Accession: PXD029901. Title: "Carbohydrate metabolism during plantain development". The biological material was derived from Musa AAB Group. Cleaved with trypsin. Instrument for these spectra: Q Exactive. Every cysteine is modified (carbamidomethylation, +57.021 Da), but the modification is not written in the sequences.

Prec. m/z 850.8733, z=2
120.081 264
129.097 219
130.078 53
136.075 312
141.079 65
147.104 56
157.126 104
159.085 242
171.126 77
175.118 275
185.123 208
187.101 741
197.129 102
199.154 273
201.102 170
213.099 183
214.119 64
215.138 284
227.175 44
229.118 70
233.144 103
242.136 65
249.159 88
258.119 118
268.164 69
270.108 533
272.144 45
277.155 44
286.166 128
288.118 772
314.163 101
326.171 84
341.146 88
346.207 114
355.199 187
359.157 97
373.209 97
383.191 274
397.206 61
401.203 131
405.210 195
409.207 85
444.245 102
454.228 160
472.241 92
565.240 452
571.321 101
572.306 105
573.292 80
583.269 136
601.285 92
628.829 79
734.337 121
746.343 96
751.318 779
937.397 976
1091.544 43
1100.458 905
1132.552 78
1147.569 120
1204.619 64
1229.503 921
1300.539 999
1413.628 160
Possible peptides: {"GETLAEYWWCTER": 0.99}
Error: +1.2 ppm; Backbone bonds with an ion: 9 of 12; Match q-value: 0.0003; Neutral mass: 1699.732 Da; Order not shown by the fragments: G1-T3, T11-E12
Fragment matches:
120.081 264 unassigned
129.097 219 unassigned
130.078 53 unassigned
136.075 312 imm(Y)
141.079 65 unassigned
147.104 56 unassigned
157.126 104 unassigned
159.085 242 unassigned
171.126 77 unassigned
175.118 275 y1
185.123 208 unassigned
187.101 741 unassigned
197.129 102 int TL-H2O
199.154 273 unassigned
201.102 170 unassigned
213.099 183 unassigned
214.119 64 unassigned
215.138 284 int TL
227.175 44 unassigned
229.118 70 unassigned
233.144 103 unassigned
242.136 65 unassigned
249.159 88 unassigned
258.119 118 unassigned
268.164 69 unassigned
270.108 533 b3-H2O
272.144 45 unassigned
277.155 44 unassigned
286.166 128 unassigned
288.118 772 b3
314.163 101 unassigned
326.171 84 unassigned
341.146 88 unassigned
346.207 114 unassigned
355.199 187 unassigned
359.157 97 unassigned
373.209 97 a4
383.191 274 b4-H2O
397.206 61 unassigned
401.203 131 b4
405.210 195 y3
409.207 85 unassigned
444.245 102 a5
454.228 160 b5-H2O
472.241 92 b5
565.240 452 y4
571.321 101 unassigned
572.306 105 unassigned
573.292 80 unassigned
583.269 136 b6-H2O
601.285 92 b6
628.829 79 unassigned
734.337 121 unassigned
746.343 96 b7-H2O
751.318 779 y5
937.397 976 y6
1091.544 43 unassigned
1100.458 905 y7
1132.552 78 unassigned
1147.569 120 unassigned
1204.619 64 unassigned
1229.503 921 y8
1300.539 999 y9
1413.628 160 y10